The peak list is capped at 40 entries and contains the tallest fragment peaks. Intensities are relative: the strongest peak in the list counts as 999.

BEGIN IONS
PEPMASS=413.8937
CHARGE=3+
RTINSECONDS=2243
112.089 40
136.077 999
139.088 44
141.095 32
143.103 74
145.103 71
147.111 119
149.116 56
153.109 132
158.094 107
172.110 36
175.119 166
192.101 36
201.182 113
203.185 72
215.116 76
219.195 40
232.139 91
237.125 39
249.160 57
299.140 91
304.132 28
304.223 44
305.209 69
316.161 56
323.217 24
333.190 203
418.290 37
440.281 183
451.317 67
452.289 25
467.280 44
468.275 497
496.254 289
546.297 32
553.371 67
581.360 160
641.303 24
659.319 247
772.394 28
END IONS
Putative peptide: [iTRAQ8plex]-YLYYTGR
ID confidence: near certain, 99%
Also possible: none found
Modifications: an iTRAQ 8-plex tag on the N-terminus | Precursor mass error: -0.8 ppm | Explained intensity: 69% | From protein: 26S proteasome non-ATPase regulatory subunit 3 (PSMD3, O43242) | Residues: 288-294 | Protein's organism: Homo sapiens
Fragment assignments:
  175.119 y_1 +R
  232.139 y_2 +G
  333.190 y_3 +T
  496.254 y_4 +Y
  659.319 y_5 +Y
  772.394 y_6 +L
  468.275 b_1 +[iTRAQ8plex]-Y
  581.360 b_2 +L
  158.094 y_1-NH3
  215.116 y_2-NH3
  316.161 y_3-NH3
  641.303 y_5-H2O
  440.281 a_1
  553.371 a_2
  136.077 imm Y

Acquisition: The sample derives from Homo sapiens. Recorded for this sample: strain: Calu-3; material: cells. The proteins underwent trypsin digestion. Mass spectrometer: TripleTOF 5600.